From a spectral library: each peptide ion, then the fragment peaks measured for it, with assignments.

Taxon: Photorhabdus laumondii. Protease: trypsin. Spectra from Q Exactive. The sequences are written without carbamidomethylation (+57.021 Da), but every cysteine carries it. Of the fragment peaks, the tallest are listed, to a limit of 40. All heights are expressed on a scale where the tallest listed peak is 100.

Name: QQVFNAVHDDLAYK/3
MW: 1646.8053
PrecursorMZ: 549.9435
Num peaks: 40
120.081 47 F immonium
129.066 26
129.103 43 y1-H2O
130.087 26 y1-NH3
136.076 39 Y immonium
147.113 45 y1
155.082 18
157.097 67
185.092 33
212.103 13
239.114 12 b2-H2O
240.098 50 b2-NH3
242.114 50
254.150 15
262.119 12 internal FN
310.176 25 y2
313.188 35
333.156 13 internal FNA
339.166 14 b3-NH3
341.183 21
349.172 28
431.209 32 y7++
464.199 19
506.244 83
543.939 24 p-H2O+++
552.240 15
568.760 34 b10-H2O++
573.284 23 y10++
599.295 14 b5-H2O
611.266 28
625.302 18 b11-H2O++
646.818 35 y11++
660.820 14 b12-H2O++
670.332 23 b6-H2O
724.351 21 y6
758.336 100
857.404 22
861.412 49 y7
914.426 92
960.483 14 y8
Posterior probability: 0.99

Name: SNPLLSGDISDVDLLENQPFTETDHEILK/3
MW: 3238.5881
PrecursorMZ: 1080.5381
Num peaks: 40
260.197 8 y2
270.145 9
299.135 35 b3
324.229 18 internal PLL
384.224 31 a4
395.193 19 b4-NH3
411.261 8 internal PLLS
412.219 41 b4
490.267 10
508.278 10 b5-NH3
525.304 18 b5
583.311 10 internal PLLSGD
639.383 16 y5
665.338 20 y11++
789.326 9
855.453 16 y7
898.453 7 y15-H2O++
902.411 13
984.501 10 b10
997.502 8
1013.517 8 y27+++
1015.490 10
1071.530 8
1085.550 12 y9
1112.551 13
1172.075 10 y20++
1183.572 7
1225.633 10
1314.648 15 y23++
1329.671 100 y11
1349.650 11 y24-NH3++
1358.156 34 y24++
1359.646 12
1414.697 18 y25++
1440.708 11 y12-NH3
1457.731 8 y12
1571.772 21 y13
1700.818 22 y14
1813.900 16 y15
2042.025 8 y17
Posterior probability: 0.99

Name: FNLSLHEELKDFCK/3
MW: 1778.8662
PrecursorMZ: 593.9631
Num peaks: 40
129.103 31 y1-H2O
130.086 11 y1-NH3
147.113 17 y1
165.102 9
173.129 11
175.087 9
200.140 18 internal NL-CO
217.097 56
228.135 14 internal NL
234.124 24 a2
245.092 35 b2-NH3
251.150 11 internal LH
262.119 100 b2
267.109 11 internal HE
297.155 7
307.144 31 y2
338.182 13 internal SLH
405.713 7 y6++
454.212 33 y3
509.236 7 internal LHEE
569.239 36 y4
588.288 17 p-NH3+++
596.268 7
603.285 82 y9++
659.827 30 y10++
694.341 11
697.336 21 y5
703.343 75 y11++
709.352 13
750.880 11 y12-H2O++
759.885 85 y12++
764.878 7
808.394 25
810.417 16 y6
816.906 50 y13++
822.393 19
939.458 21 y7
1050.500 9 y8-H2O
1068.503 40 y8
1205.565 21 y9
Posterior probability: 0.99

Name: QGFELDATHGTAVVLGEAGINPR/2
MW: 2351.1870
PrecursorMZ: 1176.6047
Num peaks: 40
272.172 6 y2
386.214 4 y3
445.171 4 b4-NH3
556.321 4 y5
627.359 8 y6
672.298 4 b6-H2O
673.286 3 b6-NH3
745.908 4 y15++
813.421 12 y8
827.369 5
831.949 3 y17++
833.915 12
898.408 5
926.505 11 y9
946.005 3 y19++
982.431 4 b9-NH3
999.453 4 b9
1011.492 5
1025.574 10 y10
1124.643 6 y11
1158.585 3
1159.087 10
1167.602 27 p-H2O++
1168.093 100 p-NH3++
1174.557 10
1195.680 7 y12
1206.592 2
1296.728 6 y13
1310.602 4 b13-NH3
1353.750 23 y14
1409.677 3 b14-NH3
1419.710 3
1490.809 15 y15
1522.757 3 b15-NH3
1591.856 7 y16
1662.891 7 y17
1665.752 6
1666.784 5
1777.924 4 y18
1864.856 17
Posterior probability: 0.99

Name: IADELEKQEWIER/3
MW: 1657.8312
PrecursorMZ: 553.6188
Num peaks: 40
120.083 10
129.103 31
136.076 13
157.134 66 a2
175.119 31 y1
185.129 40 b2
187.072 15 internal AD
215.139 11 internal EL-CO
240.101 18
240.137 16
243.134 15 internal EL
245.077 35 internal DE
270.648 12
282.181 11
304.162 16 y2
316.114 27 internal ADE
358.162 14 internal DEL
368.156 20
417.246 23 y3
425.178 16
429.198 12 b4
443.237 17
462.270 9
494.765 22 y7++
540.291 38
550.281 9 y8-H2O++
559.288 11 y8++
603.326 36 y4
615.828 25 y9++
671.344 15
680.350 28 y10++
729.353 18 y11-NH3++
732.368 37 y5
737.863 73 y11++
764.874 16 y12-NH3++
773.381 100 y12++
843.404 9 y6-NH3
860.428 60 y6
988.522 43 y7
1117.567 29 y8
Posterior probability: 0.99